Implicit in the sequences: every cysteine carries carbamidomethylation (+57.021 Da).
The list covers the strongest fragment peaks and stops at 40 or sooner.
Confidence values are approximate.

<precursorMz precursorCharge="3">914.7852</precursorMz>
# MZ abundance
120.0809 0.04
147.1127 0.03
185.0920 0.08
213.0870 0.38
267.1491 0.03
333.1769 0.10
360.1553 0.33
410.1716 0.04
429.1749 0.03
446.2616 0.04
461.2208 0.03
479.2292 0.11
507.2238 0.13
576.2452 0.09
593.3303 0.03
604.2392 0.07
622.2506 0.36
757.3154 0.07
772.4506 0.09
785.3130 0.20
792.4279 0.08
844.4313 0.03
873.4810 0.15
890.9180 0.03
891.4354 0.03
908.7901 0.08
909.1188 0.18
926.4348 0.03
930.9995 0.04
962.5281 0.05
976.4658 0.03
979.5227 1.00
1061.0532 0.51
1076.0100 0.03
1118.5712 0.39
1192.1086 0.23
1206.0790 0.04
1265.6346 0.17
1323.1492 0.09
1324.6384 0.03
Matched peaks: imm F 120.0809, y1+ 147.1127, a2+ 185.0920, b2+ 213.0870, y3+ 333.1769, b3+ 360.1553, int DFF 410.1716, y4+ 446.2616, a4+ 479.2292, b4+ 507.2238, y5+ 593.3303, b5-H2O+ 604.2392, b5+ 622.2506, a6+ 757.3154, y14++ 772.4506, b6+ 785.3130, y7+ 792.4279, y16++ 873.4810, b15++ 890.9180, prec-H2O+++ 908.7901, prec-NH3+++ 909.1188, b16++ 926.4348, y17++ 930.9995, y9+ 962.5281, y18++ 979.5227, y19++ 1061.0532, y20++ 1118.5712, y21++ 1192.1086, y22++ 1265.6346, y23++ 1323.1492
Proposed sequence: PDFFDYPDSDQARLLAVAQFIGEK
Estimated probability: 0.99
Mods: none; Formula: C126H184N30O39; Bonds covered: 16 of 23; Stretches of unproven order: S9-D10, Q11-L15, A18-Q19, G22-E23

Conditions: The sample: run type: standard. Ion dissociation was performed by HCD. No biological sample was used; the peptides were synthesised.